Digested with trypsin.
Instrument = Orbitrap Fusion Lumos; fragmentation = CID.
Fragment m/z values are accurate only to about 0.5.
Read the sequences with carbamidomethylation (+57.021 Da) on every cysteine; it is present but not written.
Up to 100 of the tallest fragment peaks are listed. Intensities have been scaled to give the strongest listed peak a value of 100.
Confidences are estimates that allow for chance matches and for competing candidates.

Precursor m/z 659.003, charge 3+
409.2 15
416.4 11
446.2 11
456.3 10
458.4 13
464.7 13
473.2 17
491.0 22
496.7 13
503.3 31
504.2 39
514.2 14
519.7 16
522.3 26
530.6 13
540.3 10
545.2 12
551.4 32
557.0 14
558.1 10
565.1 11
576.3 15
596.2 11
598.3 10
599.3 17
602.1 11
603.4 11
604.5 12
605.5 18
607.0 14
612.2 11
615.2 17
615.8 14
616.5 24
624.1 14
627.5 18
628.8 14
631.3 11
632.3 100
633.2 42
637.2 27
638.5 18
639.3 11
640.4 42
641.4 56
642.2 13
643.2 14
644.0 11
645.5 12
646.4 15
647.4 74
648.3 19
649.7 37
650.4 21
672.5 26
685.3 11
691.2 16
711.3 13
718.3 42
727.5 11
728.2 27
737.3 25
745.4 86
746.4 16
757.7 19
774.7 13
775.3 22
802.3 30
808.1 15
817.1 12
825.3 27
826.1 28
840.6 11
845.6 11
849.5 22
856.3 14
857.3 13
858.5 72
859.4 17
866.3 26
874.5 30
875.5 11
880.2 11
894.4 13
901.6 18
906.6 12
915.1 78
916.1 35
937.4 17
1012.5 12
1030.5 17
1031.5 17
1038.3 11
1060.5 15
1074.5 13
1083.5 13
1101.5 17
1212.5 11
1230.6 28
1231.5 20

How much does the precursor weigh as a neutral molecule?
Mass (neutral) 1973.987 Da, computed as (m/z − 1.00728) × 3.

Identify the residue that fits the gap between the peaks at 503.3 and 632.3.
The separation is 129.0, consistent with glutamate (E) at residue mass 129.0.

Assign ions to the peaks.
409.2 -> b4-18; 458.4 -> b8^2; 473.2 -> y8^2; 503.3 -> y4; 540.3 -> b5; 551.4 -> b10^2; 615.8 -> b11^2; 632.3 -> y5; 633.2 -> y5 isotope; 672.5 -> b12^2; 718.3 -> y12^2; 745.4 -> y6; 746.4 -> y6 isotope; 802.3 -> b7; 858.5 -> b15^2; 874.5 -> y7; 875.5 -> y7 isotope; 915.1 -> b16^2; 1030.5 -> b9; 1060.5 -> y9; 1101.5 -> b10; 1230.6 -> b11; 1231.5 -> b11 isotope

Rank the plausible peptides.
#1 EPVTLDFLDAELENEIK	firm, 99%